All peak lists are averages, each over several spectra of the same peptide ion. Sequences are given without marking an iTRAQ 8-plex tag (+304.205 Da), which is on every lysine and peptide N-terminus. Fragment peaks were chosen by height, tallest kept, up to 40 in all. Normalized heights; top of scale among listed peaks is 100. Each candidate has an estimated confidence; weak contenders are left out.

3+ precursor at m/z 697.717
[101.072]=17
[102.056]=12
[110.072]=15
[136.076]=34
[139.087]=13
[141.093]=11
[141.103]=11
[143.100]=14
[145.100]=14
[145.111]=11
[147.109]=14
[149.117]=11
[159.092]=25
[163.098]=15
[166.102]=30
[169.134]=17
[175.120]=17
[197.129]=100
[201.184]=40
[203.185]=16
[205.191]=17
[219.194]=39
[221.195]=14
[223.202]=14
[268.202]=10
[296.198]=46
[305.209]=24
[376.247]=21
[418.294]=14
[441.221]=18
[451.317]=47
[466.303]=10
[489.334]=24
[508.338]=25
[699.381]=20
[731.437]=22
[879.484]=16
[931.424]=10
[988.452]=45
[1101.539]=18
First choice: GQIGAYEAALM(+15.99)NTK
Confidence in the match: tentative
Fragment assignments: {"101.072": "imm Q", "102.056": "imm E", "136.076": "imm Y", "305.209": "tag ion", "451.317": "y1+", "731.437": "b5+"}

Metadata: The specimen is from Escherichia coli. Frag. method: HCD.